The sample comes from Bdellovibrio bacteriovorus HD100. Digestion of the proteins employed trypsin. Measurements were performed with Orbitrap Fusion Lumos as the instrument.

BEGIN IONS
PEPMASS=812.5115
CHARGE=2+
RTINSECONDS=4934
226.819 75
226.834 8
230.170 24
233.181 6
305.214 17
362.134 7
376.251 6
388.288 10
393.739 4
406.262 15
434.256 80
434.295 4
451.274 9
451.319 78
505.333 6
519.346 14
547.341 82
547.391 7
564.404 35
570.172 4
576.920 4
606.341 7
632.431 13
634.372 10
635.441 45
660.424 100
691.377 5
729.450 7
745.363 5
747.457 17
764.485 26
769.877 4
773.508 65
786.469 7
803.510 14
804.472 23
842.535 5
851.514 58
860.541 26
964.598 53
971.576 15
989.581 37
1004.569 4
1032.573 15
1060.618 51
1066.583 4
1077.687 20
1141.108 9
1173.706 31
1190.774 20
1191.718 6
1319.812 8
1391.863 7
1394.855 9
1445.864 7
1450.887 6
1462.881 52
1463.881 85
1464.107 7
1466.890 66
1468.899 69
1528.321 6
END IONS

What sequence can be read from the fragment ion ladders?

The precursor at m/z 812.5115, charge 2+, has a neutral mass of 1623.008 Da.

In the y series, reading runs from the C-terminus and begins at water plus a proton (19.018):
y1 451.319: +432.301 = K(+304.21)
y2 564.404: +113.085 = L/I
y3 635.441: +71.037 = A
y4 764.485: +129.044 = E
y5 851.514: +87.029 = S
y6 964.598: +113.084 = L/I
y7 1077.687: +113.089 = L/I
y8 1190.774: +113.087 = L/I
Taking the last y ion from MH+ leaves 433.24 = E with the terminal +304.21

b series, read from the N-terminus, beginning at a proton (1.007):
b1 434.256: +433.249 = E with the terminal +304.21
b2 547.341: +113.085 = L/I
b3 660.424: +113.083 = L/I
b4 773.508: +113.084 = L/I
b5 860.541: +87.033 = S
b6 989.581: +129.040 = E
b7 1060.618: +71.037 = A
b8 1173.706: +113.088 = L/I
Taking water and the last b ion from MH+ leaves 432.30 = K(+304.21)

The assignment is (tmtpro)-ELILSEALK(tmtpro), and calculation gives its mass as 1623.010 Da. Caveat: nothing in these steps tells L from I.

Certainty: 0.99
Fragment annotation:
451.319: y1
564.404: y2
635.441: y3
764.485: y4
851.514: y5
964.598: y6
1077.687: y7
1190.774: y8
434.256: b1
547.341: b2
660.424: b3
773.508: b4
860.541: b5
989.581: b6
1060.618: b7
1173.706: b8
434.295: y1-NH3
747.457: y4-NH3
842.535: b5-H2O
971.576: b6-H2O
406.262: a1
519.346: a2
632.431: a3
803.510: precursor-H2O^2+
305.214: intact tag